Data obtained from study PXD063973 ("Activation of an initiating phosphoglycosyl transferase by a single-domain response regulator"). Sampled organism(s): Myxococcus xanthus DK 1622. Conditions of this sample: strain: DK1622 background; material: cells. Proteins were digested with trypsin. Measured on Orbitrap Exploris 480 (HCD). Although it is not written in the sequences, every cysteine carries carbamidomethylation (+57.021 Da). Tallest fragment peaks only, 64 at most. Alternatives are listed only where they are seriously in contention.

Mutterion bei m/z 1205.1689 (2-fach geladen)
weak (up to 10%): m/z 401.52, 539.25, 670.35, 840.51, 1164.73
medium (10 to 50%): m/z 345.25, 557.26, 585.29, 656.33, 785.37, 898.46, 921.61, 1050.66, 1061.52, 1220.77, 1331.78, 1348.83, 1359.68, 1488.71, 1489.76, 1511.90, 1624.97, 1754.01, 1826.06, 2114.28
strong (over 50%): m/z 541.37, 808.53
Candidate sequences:
* VEGGELAELYQGLELPGIPVVVK - weak
* VEGGELAELYQGIELPGIPVVVK - weak
These differ only by I and L, which have the same mass.
Assigned peaks (first sequence): 345.25 y3; 541.37 y5; 585.29 b6; 656.33 b7; 785.37 b8; 808.53 y8; 898.46 b9; 921.61 y9; 1050.66 y10; 1061.52 b10; 1220.77 y12; 1331.78 y13-NH3; 1348.83 y13; 1359.68 b13; 1488.71 b14; 1511.90 y14; 1624.97 y15; 1754.01 y16